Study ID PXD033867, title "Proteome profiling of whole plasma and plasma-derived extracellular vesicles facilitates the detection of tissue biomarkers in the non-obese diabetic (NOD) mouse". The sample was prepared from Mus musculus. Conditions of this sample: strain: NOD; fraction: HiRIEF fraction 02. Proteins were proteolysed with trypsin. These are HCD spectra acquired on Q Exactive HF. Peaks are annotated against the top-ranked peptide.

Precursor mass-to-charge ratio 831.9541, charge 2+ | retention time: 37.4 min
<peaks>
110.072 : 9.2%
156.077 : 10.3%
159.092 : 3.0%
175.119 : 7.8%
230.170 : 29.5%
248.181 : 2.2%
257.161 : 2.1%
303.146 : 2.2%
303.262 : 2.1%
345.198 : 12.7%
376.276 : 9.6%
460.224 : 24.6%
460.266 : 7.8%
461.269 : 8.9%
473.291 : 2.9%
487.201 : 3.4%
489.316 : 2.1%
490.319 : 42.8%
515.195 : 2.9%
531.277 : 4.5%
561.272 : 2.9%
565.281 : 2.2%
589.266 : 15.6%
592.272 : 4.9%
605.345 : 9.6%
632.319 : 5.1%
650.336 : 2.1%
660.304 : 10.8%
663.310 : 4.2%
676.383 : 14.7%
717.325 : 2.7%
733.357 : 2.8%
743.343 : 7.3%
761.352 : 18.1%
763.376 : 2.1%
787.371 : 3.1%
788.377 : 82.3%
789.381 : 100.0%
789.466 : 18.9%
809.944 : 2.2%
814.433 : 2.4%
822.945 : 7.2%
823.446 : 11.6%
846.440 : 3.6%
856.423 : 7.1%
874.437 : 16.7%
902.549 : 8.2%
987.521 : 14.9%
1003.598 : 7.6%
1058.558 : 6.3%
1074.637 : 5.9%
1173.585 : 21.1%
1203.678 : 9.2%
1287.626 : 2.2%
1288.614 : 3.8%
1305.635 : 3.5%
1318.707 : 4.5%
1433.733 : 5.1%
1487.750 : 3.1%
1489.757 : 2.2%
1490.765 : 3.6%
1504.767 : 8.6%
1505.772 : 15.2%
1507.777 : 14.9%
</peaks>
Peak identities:
m/z 376.28: y(1) +K[+229.1629]
m/z 490.32: y(2) +N
m/z 605.35: y(3) +D
m/z 676.38: y(4) +A
m/z 789.47: y(5) +L
m/z 902.55: y(6) +I
m/z 1003.60: y(7) +T
m/z 1074.64: y(8) +A
m/z 1203.68: y(9) +E
m/z 1318.71: y(10) +D
m/z 345.20: b(1) +[+229.1629]-D
m/z 460.22: b(2) +D
m/z 589.27: b(3) +E
m/z 660.30: b(4) +A
m/z 761.35: b(5) +T
m/z 874.44: b(6) +I
m/z 987.52: b(7) +L
m/z 1058.56: b(8) +A
m/z 1173.59: b(9) +D
m/z 1287.63: b(10) +N
m/z 473.29: y(2)-NH3
m/z 743.34: b(5)-H2O
m/z 856.42: b(6)-H2O
m/z 561.27: a(3)
m/z 733.36: a(5)
m/z 846.44: a(6)
m/z 822.95: precursor-H2O²⁺
m/z 823.45: precursor-NH3²⁺
m/z 230.17: tag ion
Proposed sequence: [+229.1629]-DDEATILADNK[+229.1629] 99%
Modified residues: a TMT 6/10/11-plex tag on the N-terminus and a TMT 6/10/11-plex tag on K11
Precursor mass error: +3.5 ppm
Species: Mus musculus
Cleavage: one end was not made by the enzyme